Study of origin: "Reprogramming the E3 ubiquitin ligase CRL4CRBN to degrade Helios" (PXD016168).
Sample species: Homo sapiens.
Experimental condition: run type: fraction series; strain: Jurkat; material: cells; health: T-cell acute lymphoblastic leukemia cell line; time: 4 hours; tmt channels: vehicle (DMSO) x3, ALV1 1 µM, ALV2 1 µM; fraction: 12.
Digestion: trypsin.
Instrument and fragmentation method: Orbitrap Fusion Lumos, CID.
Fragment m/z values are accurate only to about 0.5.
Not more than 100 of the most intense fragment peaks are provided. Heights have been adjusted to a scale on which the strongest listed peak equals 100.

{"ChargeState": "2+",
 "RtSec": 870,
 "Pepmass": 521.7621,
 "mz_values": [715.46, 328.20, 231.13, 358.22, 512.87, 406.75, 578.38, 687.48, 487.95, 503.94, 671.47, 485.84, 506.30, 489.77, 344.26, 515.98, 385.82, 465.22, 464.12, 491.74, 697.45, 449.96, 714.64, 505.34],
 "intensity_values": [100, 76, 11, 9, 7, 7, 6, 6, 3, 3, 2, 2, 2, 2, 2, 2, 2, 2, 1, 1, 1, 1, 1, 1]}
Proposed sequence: (tmt)-YGQHPPD - 0.98
Modified residues: a TMT 6/10/11-plex tag on the N-terminus; Theoretical neutral mass: 1041.5082 Da; Share of listed intensity explained: 88%; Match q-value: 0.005; From protein: DNA (cytosine-5)-methyltransferase 1 (DNMT1, P26358); Measured neutral mass: 1041.510 Da; Specificity: one end was not made by the enzyme; Order not shown by the fragments: Y1-Q3, P6-D7
Matched peaks:
* 231.13 = y2+
* 328.20 = y3+
* 358.22 = b4++
* 406.75 = b5++
* 512.87 = precursor-H2O++
* 578.38 = b3+
* 687.48 = a4+
* 715.46 = b4+